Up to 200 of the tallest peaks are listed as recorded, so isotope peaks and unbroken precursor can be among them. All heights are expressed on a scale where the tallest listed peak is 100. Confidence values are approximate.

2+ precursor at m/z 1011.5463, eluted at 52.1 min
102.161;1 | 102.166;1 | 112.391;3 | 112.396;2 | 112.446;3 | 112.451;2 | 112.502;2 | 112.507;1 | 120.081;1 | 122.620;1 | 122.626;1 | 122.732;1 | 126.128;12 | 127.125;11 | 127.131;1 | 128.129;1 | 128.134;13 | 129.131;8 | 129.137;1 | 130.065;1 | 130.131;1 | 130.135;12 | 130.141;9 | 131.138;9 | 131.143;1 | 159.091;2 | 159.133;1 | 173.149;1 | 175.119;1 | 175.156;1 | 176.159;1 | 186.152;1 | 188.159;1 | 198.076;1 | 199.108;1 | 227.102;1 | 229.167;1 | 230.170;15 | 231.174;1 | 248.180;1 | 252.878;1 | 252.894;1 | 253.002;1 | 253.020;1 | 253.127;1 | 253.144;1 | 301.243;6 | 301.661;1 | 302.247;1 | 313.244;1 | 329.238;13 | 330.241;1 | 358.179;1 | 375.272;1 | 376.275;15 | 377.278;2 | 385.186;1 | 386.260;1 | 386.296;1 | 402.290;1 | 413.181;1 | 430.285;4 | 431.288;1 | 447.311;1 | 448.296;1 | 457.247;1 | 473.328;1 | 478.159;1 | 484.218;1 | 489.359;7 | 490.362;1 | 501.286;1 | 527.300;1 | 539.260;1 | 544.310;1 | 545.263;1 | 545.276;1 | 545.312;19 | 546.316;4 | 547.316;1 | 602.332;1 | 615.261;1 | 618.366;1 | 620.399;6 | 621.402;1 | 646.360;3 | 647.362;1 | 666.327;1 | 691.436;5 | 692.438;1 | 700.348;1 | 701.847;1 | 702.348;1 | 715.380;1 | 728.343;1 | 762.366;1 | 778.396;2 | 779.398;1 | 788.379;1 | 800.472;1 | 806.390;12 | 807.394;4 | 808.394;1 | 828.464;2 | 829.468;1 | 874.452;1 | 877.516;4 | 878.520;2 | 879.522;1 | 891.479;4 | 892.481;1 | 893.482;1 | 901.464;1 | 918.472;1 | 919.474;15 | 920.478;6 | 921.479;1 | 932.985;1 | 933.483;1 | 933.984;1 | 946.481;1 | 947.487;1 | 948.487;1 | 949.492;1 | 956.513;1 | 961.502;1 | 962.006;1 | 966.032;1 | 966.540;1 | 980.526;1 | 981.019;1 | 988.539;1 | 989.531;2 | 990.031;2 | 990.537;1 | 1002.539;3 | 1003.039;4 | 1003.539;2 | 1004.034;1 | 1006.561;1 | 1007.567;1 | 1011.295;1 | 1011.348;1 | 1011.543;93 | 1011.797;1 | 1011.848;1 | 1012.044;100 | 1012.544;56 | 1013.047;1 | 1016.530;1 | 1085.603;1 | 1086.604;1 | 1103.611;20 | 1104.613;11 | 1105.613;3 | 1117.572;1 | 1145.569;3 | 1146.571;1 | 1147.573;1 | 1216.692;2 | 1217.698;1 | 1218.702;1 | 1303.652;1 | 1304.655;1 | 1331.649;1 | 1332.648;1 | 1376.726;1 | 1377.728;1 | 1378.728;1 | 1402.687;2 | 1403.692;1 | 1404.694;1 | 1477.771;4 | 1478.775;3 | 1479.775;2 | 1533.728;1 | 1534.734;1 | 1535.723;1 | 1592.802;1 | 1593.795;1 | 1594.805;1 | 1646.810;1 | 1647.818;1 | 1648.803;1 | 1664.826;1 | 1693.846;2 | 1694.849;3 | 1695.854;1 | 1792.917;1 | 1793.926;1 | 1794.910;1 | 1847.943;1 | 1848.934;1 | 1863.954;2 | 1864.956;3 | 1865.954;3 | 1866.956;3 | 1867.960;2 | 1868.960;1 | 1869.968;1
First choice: (+229.16)-VTDTC(+57.02)IPEWAMLK(+229.16), 99%
PTMs: a TMT 6/10/11-plex tag on the N-terminus, carbamidomethylation on C5 and a TMT 6/10/11-plex tag on K13; Theoretical neutral mass: 2021.0732 Da; Bond coverage: 12 of 12; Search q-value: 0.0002; Protein match: Deoxyhypusine synthase (DQK91_21460, A0A6P1ZAN3); Species: Oceanidesulfovibrio marinus
Identified fragments: 126.128 is reporter, 127.125 is reporter, 127.131 is reporter, 128.129 is reporter, 128.134 is reporter, 129.131 is reporter, 129.137 is reporter, 130.131 is reporter, 130.135 is reporter, 130.141 is reporter, 131.138 is reporter, 131.143 is reporter, 159.091 is W immonium, 199.108 is internal PE-28, 227.102 is internal PE, 230.170 is intact tag, 231.174 is intact tag M+1, 301.243 is a1, 302.247 is a1 M+1, 329.238 is b1, 330.241 is b1 M+1, 376.275 is y1, 377.278 is y1 M+1, 402.290 is a2, 413.181 is internal PEW, 430.285 is b2, 431.288 is b2 M+1, 478.159 is internal TDTC(+57.02), 484.218 is internal PEWA, 489.359 is y2, 490.362 is y2 M+1, 527.300 is b3-18, 545.312 is b3, 546.316 is b3 M+1, 547.316 is b3 M+2, 615.261 is internal PEWAM, 618.366 is a4, 620.399 is y3, 621.402 is y3 M+1, 646.360 is b4, 647.362 is b4 M+1, 691.436 is y4, 692.438 is y4 M+1, 728.343 is internal PEWAML, 778.396 is a5, 779.398 is a5 M+1, 788.379 is b5-18, 806.390 is b5, 807.394 is b5 M+1, 808.394 is b5 M+2, 877.516 is y5, 878.520 is y5 M+1, 879.522 is y5 M+2, 891.479 is a6, 892.481 is a6 M+1, 893.482 is a6 M+2, 901.464 is b6-18, 919.474 is b6, 920.478 is b6 M+1, 921.479 is b6 M+2, 988.539 is y6-18, 989.531 is y6-17, 990.537 is y6-17 M+1, 1002.539 is parent-18(2+), 1003.039 is parent-18(2+) M+1, 1003.539 is parent-18(2+) M+2, 1004.034 is parent-18(2+) M+3, 1006.561 is y6, 1007.567 is y6 M+1, 1011.543 is parent(2+), 1012.044 is parent(2+) M+1, 1012.544 is parent(2+) M+2, 1013.047 is parent(2+) M+3, 1016.530 is b7, 1085.603 is y7-18, 1086.604 is y7-18 M+1, 1103.611 is y7, 1104.613 is y7 M+1, 1105.613 is y7 M+2, 1117.572 is a8, 1145.569 is b8, 1146.571 is b8 M+1, 1147.573 is b8 M+2, 1216.692 is y8, 1217.698 is y8 M+1, 1218.702 is y8 M+2, 1303.652 is a9, 1304.655 is a9 M+1, 1331.649 is b9, 1332.648 is b9 M+1, 1376.726 is y9, 1377.728 is y9 M+1, 1378.728 is y9 M+2, 1402.687 is b10, 1403.692 is b10 M+1, 1404.694 is b10 M+2, 1477.771 is y10, 1478.775 is y10 M+1, 1479.775 is y10 M+2, 1533.728 is b11, 1534.734 is b11 M+1, 1592.802 is y11, 1593.795 is y11 M+1, 1594.805 is y11 M+2, 1646.810 is b12, 1647.818 is b12 M+1, 1693.846 is y12, 1694.849 is y12 M+1, 1695.854 is y12 M+2

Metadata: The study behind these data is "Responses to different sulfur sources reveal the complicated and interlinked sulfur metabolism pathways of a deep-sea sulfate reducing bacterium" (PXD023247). Species of origin: Oceanidesulfovibrio marinus. Sample conditions: run type: fraction series; strain: CS1; material: cells. Enzyme used for proteolysis: trypsin. Measured on Q Exactive Plus (HCD).